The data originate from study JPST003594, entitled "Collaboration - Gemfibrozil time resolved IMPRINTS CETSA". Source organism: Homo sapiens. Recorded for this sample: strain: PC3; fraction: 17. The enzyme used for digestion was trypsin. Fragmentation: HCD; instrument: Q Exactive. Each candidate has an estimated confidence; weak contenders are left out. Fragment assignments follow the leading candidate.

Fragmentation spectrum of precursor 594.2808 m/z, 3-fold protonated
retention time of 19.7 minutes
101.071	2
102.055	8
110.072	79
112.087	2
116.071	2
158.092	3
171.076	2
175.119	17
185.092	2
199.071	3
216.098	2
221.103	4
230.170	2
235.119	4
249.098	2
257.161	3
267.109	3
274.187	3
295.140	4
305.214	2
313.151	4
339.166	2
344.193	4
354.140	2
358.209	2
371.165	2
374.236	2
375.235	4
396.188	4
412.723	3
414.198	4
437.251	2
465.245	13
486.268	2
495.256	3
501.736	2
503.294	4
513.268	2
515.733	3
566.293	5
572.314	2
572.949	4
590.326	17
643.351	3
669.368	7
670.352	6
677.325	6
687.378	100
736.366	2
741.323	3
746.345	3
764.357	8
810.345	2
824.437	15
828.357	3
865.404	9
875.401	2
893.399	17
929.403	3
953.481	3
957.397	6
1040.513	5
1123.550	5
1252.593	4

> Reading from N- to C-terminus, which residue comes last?
Residue: arginine (R).

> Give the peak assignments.
y1 +R (175.119), y2 +V (274.187), y3 +T (375.235), y4 +Q (503.294), y5 +S (590.326), y6 +P (687.378), y6^2 (344.193), y7 +H (824.437), y7^2 (412.723), y8 +E (953.481), y9 +S (1040.513), b1 +[TMTpro]-C[Carbamidomethyl] (465.245), b3 +EM[Oxidation] (741.323), b4 +S (828.357), b5 +E (957.397), y1-17 (158.092), y2-17 (257.161), y3-17 (358.209), y4-17 (486.268), y5-18 (572.314), y6-18 (669.368), y6-17 (670.352), y10-64 (1123.550), y11-64 (1252.593), b3-64 (677.325), b4-64 (764.357), b4-18 (810.345), b5-64 (893.399), a1 (437.251), a2 (566.293), a5 (929.403), precursor-64^3 (572.949), PS internal (185.092), SQ internal (216.098), HP internal (235.119), EH-18 internal (249.098), EH internal (267.109), PSQ-18 internal (295.140), PSQ internal (313.151), SEH internal (354.140), PSQT internal (414.198), PSQTV internal (513.268), imm(Q) (101.071), imm(E) (102.055), imm(H) (110.072), imm(R-17) (112.087), tag ion (305.214)

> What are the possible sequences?
[TMTpro]-C[Carbamidomethyl]EM[Oxidation]SEHPSQTVR, confident, 99%